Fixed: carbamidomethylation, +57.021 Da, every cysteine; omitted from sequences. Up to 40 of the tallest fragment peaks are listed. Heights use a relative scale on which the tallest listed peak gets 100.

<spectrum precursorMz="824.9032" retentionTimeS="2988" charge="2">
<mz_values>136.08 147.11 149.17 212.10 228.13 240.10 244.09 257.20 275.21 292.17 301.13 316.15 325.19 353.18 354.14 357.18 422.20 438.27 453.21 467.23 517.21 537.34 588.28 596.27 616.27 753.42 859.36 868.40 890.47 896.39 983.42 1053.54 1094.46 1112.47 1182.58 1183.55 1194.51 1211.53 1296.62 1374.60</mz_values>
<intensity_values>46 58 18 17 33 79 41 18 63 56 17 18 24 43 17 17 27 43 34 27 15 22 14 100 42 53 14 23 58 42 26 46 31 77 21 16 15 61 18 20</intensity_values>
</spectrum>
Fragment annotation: y1 at 147.11, y2 at 275.21, y3 at 438.27, y4 at 537.34, y6 at 753.42, y7 at 890.47, y8 at 1053.54, y9 at 1182.58, y10 at 1296.62, b2 at 240.10, b3 at 353.18, b4 at 467.23, b5 at 596.27, b7 at 896.39, b8 at 983.42, b9 at 1112.47, b10 at 1211.53, b11 at 1374.60, y2-H2O at 257.20, b9-H2O at 1094.46, b10-NH3 at 1194.51, a2 at 212.10, a3 at 325.19, a7 at 868.40, int LN at 228.13, int NE at 244.09, int YK at 292.17, int YH at 301.13, int SEV at 316.15, int HSE at 354.14, int LNE at 357.18, int HSEV at 453.21, int EYHS at 517.21, immonium Y at 136.08
Top candidate: [-17.0265]-QQLNEYHSEVYKK (confident)
Mods: cyclisation to pyroglutamate on the N-terminus
Matched intensity: 91%
Bond coverage: 11 of 12
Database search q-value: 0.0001
Protein's organism: Fusobacterium nucleatum

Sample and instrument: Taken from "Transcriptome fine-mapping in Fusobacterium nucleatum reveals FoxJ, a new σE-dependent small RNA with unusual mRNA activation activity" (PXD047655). The sample was obtained from Fusobacterium nucleatum subsp. nucleatum ATCC 23726. Recorded for this sample: strain: ATCC 23726; material: cells; genome: NZ_CP028109.1. Protease used: trypsin. Instrument = Orbitrap Fusion; fragmentation = HCD.